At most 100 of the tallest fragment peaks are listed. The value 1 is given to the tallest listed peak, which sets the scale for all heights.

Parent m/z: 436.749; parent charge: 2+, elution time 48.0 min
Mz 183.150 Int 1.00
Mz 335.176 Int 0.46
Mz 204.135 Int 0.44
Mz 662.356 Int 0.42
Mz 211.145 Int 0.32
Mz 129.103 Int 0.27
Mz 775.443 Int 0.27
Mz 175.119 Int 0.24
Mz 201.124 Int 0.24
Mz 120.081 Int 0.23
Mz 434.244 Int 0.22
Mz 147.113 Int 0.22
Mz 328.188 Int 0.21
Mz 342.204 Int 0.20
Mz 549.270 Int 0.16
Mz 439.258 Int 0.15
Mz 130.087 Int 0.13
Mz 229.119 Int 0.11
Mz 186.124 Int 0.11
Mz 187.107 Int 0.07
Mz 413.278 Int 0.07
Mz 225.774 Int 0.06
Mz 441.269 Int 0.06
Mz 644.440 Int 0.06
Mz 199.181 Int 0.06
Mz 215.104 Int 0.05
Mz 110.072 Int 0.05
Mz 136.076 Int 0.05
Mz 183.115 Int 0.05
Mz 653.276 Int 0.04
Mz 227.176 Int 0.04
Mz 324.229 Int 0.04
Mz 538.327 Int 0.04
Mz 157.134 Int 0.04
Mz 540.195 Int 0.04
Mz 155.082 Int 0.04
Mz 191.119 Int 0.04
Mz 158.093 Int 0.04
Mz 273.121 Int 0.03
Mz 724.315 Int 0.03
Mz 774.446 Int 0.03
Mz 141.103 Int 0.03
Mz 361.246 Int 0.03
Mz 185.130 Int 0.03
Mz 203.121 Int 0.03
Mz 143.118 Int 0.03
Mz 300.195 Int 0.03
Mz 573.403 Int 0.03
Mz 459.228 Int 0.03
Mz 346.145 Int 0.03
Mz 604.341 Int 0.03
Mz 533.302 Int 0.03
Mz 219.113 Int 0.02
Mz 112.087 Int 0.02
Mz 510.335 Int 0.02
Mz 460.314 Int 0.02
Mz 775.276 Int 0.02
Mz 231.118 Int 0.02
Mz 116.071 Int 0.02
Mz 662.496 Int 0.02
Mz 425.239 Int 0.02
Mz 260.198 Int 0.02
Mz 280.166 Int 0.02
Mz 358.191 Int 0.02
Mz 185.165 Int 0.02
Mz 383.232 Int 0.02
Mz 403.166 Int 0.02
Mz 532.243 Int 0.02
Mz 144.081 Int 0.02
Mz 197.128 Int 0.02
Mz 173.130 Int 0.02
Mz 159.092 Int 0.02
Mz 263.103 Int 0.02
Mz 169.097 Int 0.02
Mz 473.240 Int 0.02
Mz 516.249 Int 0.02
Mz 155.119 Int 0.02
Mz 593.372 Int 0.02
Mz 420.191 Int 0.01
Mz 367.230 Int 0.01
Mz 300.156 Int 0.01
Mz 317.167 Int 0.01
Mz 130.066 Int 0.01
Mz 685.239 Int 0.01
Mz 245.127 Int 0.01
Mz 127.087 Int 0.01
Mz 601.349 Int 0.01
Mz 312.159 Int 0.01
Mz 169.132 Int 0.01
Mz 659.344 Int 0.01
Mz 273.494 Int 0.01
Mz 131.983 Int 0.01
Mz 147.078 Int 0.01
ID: PLLDVMGK
How sure: 99%
Alternative assignments: nothing close
PTMs: none; Elemental formula: C39H69N9O11S; Matched intensity: 73%; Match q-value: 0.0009; Neutral mass: 871.483 Da; Peptide ends: one end was not made by the enzyme
Explained peaks:
ion	m/z
a(2)	183.150
y(3)	335.176
y(2)	204.135
y(6)	662.356
b(2)	211.145
y(1)-H2O	129.103
y(7)	775.443
int(LD-CO)	201.124
y(4)	434.244
y(1)	147.113
int(LDV)	328.188
int(LLD)	342.204
y(5)	549.270
b(4)	439.258
y(1)-NH3	130.087
int(LD)	229.119
y(2)-H2O	186.124
y(2)-NH3	187.107
int(LLDV)	441.269
int(LL-CO)	199.181
int(DV)	215.104
int(LL)	227.176
b(3)	324.229
b(5)	538.327
int(VM-CO)	203.121
int(LDVM)	459.228
int(DVM)	346.145
int(VM)	231.118
int(DVMG)	403.166
y(5)-NH3	532.243
y(3)-H2O	317.167

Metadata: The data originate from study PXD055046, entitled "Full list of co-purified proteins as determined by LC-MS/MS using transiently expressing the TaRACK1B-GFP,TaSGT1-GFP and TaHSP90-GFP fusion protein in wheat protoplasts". Biological source: Triticum aestivum. Experimental condition: material: protoplasts; genotype: transient expression of TaSGT1-GFP; treatment: bait TaSGT1-GFP; time: 16 h after transfection; extract: immunoprecipitation eluate. Cleaved with trypsin. The spectra were recorded with HCD fragmentation.